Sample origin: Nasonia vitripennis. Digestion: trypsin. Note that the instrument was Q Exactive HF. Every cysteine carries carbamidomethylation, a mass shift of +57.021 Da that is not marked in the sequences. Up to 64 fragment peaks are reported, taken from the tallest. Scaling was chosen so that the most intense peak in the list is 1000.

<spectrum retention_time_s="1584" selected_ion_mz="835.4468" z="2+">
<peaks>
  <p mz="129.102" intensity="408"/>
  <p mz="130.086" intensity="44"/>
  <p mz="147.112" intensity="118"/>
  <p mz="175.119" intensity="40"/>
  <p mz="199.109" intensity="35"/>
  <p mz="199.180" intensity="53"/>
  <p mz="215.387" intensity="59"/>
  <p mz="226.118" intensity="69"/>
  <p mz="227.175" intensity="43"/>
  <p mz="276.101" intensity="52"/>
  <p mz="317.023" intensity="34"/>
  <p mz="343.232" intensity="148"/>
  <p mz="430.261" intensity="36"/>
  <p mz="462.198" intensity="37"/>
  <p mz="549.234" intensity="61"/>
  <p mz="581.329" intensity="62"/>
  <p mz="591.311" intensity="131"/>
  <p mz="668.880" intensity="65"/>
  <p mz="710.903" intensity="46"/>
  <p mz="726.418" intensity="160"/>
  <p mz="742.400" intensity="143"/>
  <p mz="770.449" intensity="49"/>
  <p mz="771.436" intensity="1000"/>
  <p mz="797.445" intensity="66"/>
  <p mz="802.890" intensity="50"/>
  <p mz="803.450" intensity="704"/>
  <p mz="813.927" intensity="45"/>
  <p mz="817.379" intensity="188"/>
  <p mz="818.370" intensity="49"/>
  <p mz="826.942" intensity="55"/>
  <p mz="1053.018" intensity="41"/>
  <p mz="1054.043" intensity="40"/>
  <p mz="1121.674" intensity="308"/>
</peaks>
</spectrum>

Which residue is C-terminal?
K = lysine.

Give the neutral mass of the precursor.
First m/z − 1.00728, then × 2: 1668.879 Da.

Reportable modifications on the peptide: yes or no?
Yes, the following: oxidation on M3.

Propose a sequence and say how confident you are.
SVM[Oxidation]QSPVKAPAQSPVK
P(correct): 0.99

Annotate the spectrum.
129.102 y1-18
130.086 y1-17
147.112 y1
343.232 y3
430.261 y4
462.198 b4
549.234 b5
668.880 y13^2
726.418 y7
742.400 y14^2
797.445 y8
803.450 prec-64^2
826.942 prec-17^2
1121.674 y11

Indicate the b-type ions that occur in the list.
b4 and b5.

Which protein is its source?
Uncharacterized protein (A0A7M7LJU2), residues 282 to 297.

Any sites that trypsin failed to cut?
Uncut after K8; total 1.